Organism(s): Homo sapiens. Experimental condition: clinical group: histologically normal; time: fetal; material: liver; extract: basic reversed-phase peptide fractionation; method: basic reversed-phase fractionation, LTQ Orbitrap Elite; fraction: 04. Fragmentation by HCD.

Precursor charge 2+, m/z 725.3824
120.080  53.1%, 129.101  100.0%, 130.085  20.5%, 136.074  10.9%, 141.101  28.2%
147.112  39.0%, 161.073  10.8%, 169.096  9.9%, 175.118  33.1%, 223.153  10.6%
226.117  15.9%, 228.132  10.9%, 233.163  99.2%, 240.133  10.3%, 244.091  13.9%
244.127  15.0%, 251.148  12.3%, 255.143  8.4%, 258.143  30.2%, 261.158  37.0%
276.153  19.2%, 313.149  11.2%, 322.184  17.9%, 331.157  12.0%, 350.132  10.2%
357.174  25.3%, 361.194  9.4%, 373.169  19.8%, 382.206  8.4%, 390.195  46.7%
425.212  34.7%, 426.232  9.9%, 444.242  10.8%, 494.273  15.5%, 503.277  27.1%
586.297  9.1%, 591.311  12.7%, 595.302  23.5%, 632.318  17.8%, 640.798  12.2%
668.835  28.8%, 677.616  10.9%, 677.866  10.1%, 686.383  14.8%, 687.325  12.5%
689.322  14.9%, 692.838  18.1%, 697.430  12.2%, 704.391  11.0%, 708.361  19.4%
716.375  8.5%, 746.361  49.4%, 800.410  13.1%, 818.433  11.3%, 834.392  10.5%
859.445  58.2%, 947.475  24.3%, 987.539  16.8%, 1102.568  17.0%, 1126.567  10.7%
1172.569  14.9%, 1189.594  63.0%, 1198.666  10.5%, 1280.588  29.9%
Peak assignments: y1 +K 147.112, y2 +E 276.153, y3 +N 390.195, y4 +I 503.277, y5 +E 632.318, y6 +N 746.361, y7 +L 859.445, y8 +K 987.539, y8^2 494.273, y9 +D 1102.568, y10 +S 1189.594, y10^2 595.302, y11^2 +F 668.835, b2 +LF 261.158, b5 +SDK 591.311, b6 +L 704.391, b7 +N 818.433, b8 +E 947.475, y1-H2O 129.101, y1-NH3 130.085, y2-H2O 258.143, y3-NH3 373.169, y10-NH3 1172.569, y10-H2O^2 586.297, b6-H2O 686.383, a2 233.163, precursor-H2O^2 716.375, internal LN 228.132, internal NE 244.091, internal DK 244.127, internal SDK-H2O 313.149, internal SDK 331.157, internal FSD 350.132, internal LNE 357.174, internal SDKL 444.242, immonium F 120.080
Sequence: LFSDKLNEINEK
Conf.: 99%
Runners-up: nothing close
Formula: C64H104N16O22
Monoisotopic mass: 1448.7511 Da
Precursor mass error: -0.6 ppm
Share of listed intensity explained: 71%
Backbone bonds with an ion: 11 of 11
Protein's organism: Homo sapiens
Neutral mass: 1448.750 Da
Stretches of unproven order: none